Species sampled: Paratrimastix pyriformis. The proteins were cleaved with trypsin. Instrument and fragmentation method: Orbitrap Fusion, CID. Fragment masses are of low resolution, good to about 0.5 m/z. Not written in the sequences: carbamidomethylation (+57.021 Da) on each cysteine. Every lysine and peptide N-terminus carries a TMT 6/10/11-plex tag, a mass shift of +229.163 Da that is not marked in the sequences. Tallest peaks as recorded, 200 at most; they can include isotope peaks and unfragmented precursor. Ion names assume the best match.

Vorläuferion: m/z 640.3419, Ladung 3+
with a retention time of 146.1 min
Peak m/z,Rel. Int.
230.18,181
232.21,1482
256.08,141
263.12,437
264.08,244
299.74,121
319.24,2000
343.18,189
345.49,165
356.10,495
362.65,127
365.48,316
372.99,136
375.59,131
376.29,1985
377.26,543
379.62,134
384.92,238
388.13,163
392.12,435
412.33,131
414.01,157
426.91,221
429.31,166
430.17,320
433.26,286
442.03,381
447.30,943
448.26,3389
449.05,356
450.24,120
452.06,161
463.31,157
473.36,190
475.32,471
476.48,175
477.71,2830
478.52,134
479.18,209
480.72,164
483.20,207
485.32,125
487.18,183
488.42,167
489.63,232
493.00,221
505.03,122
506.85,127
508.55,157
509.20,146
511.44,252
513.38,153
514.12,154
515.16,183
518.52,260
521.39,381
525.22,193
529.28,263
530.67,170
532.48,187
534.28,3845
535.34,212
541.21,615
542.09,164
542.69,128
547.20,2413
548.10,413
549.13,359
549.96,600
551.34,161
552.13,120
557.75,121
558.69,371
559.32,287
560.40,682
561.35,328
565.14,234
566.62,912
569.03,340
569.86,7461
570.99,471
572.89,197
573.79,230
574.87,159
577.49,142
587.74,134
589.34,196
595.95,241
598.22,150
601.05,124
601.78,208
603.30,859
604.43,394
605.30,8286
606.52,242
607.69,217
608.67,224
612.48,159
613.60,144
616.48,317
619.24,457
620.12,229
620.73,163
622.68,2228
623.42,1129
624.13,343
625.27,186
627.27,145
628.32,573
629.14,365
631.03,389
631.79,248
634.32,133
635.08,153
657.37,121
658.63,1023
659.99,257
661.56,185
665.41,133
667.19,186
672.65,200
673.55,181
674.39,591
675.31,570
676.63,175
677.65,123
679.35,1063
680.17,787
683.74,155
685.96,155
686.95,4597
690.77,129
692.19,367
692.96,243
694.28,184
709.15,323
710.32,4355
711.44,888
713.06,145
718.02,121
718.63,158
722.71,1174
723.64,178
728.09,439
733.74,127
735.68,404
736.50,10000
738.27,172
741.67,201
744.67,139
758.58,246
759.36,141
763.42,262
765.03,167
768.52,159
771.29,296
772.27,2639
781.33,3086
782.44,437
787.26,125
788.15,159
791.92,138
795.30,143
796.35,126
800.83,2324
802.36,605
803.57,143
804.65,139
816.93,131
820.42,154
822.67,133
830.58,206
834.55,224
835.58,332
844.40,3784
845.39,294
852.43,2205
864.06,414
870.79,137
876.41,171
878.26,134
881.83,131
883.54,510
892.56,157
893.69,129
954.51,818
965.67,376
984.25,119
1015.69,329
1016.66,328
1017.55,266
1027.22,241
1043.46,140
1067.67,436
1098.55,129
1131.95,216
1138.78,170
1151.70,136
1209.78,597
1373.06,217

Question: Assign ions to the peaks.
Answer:
ion	m/z
y2	232.21
y3	319.24
y8^2	426.91
y4-H2O	430.17
y4	448.26
b8^2	477.71
y5-H2O	529.28
b9^2	534.28
y5	547.20
y5 iso1	548.10
b10^2	569.86
b12^2	686.95
y6	710.32
b13^2	736.50
y7-H2O	763.42
y7	781.33
y7 iso1	782.44
b14^2	800.83
b15^2	844.40
y8	852.43
b7	883.54
b8	954.51
b9	1067.67
b11	1209.78

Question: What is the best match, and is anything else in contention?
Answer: DPVGLGDALAAYVESGR
Reliability: 0.99